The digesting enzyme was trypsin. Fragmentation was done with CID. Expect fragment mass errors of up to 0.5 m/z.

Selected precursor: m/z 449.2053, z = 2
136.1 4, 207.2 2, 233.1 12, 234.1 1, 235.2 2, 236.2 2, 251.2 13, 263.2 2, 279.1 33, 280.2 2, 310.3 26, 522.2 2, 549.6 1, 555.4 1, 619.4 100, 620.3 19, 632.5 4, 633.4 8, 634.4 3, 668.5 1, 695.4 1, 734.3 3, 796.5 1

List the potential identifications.
YDPDM(+15.99)LK [very high, 98%]

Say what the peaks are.
619.4 y5, 310.3 y5^2, 734.3 y6, 279.1 b2, 251.2 a2, 620.3 y5 M+1

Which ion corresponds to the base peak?
What appears at m/z 619.4 is y5, namely the last 5 residues (PDMLK), charge 1+.